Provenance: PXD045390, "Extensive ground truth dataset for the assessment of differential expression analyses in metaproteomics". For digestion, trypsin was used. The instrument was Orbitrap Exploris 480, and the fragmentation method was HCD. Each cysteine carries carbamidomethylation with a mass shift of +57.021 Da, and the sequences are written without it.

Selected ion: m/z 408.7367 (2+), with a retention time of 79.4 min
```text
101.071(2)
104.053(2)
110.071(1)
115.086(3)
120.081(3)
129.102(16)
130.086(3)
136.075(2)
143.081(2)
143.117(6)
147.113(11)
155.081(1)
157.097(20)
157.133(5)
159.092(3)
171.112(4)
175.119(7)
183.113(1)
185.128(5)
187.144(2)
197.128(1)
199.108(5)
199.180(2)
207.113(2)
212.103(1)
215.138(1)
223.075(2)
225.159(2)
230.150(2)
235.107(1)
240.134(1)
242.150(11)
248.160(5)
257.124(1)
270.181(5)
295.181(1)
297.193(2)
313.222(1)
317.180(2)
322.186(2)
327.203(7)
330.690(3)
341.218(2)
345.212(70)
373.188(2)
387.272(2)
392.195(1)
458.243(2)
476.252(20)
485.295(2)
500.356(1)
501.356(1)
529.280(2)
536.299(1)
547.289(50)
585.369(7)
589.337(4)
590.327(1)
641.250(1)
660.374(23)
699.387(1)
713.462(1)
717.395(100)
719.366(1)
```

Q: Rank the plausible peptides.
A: VGIAMPTK 0.99

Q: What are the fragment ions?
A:
104.053: imm M
129.102: a2
130.086: y1-NH3
143.117: int GI-CO
147.113: y1
157.097: b2
157.133: int IA-CO
171.112: int GI
185.128: int IA
199.108: int PT
230.150: y2-H2O
242.150: int GIA
248.160: y2
270.181: b3
313.222: a4
327.203: y3-H2O
330.690: y6²⁺
341.218: b4
345.212: y3
373.188: int GIAM
458.243: y4-H2O
476.252: y4
529.280: y5-H2O
547.289: y5
660.374: y6
699.387: y7-H2O
717.395: y7

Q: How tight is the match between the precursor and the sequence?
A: Since the calculated m/z is 408.7360, the error works out to +1.6 ppm.

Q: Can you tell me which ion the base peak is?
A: m/z 717.395 is labelled y7, which refers to the last 7 residues (GIAMPTK), charge 1+.

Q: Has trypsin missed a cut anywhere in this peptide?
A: Count: 0.

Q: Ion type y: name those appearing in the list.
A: y1, y2, y3, y4, y5, y6 and y7.